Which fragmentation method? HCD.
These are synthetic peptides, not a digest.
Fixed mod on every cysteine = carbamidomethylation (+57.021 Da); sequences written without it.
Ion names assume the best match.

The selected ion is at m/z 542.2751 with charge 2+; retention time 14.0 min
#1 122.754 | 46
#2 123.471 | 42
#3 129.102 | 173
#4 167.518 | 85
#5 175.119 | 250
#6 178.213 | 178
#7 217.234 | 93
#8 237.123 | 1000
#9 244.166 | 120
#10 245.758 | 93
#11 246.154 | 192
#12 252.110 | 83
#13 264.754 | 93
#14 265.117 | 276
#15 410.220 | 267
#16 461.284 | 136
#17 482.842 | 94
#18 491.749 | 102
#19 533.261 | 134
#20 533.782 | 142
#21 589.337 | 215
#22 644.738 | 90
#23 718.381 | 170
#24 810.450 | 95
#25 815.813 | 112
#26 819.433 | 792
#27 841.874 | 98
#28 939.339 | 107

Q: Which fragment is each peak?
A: a2 (237.12), y7 (819.43), b2 (265.12), y7^2 (410.22), y1 (175.12), y5 (589.34), y6 (718.38), y4 (461.28), precursor-H2O^2 (533.26), y8^2 (491.75)

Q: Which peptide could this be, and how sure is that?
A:
1. TYTEQASKR (confidence 0.99)

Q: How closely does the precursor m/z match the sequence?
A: The theoretical value, m/z 542.2751, yields a relative error of 0.0 ppm.

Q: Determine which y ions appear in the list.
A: y1, y4, y5, y6, y7 and y8.